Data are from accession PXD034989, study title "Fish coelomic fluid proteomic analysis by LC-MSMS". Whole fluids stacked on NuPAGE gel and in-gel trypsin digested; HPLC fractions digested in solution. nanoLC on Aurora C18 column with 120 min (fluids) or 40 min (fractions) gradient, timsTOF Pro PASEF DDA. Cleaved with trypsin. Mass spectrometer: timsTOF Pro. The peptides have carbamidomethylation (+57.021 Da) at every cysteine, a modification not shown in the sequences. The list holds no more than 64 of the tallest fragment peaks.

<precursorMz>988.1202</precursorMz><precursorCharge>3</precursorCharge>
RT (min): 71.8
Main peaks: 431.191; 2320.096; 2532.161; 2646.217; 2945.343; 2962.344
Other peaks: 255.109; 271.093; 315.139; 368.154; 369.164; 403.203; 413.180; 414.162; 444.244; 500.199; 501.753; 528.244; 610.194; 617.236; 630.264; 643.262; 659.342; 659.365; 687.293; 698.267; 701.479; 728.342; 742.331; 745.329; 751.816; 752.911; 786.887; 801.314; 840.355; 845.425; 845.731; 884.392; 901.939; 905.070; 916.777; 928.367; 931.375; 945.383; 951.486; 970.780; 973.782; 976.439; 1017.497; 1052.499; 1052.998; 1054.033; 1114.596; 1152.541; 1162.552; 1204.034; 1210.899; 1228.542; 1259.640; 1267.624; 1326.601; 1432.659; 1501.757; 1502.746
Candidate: TGGTNPDTDAMVETAGWGSLDNLGSRPDK - 0.90
Mods: none | Monoisotopic mass: 2961.3410 Da | Mass error: -0.8 ppm | Explained intensity: 66% | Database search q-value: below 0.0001 | Protein: trypsin (cfd, A0A8D0A004)
Marked peaks: 413.180 b5-H2O, 414.162 b5-NH3, 431.191 b5, 500.199 int(PDTDA), 528.244 b6, 643.262 b7, 659.342 y6, 786.887 y15²⁺, 901.939 y17²⁺, 951.486 y18²⁺, 1052.499 y20²⁺, 1052.998 y20²⁺ iso1, 1114.596 y10, 1501.757 y14, 2320.096 y22, 2532.161 y24, 2646.217 y25, 2962.344 precursor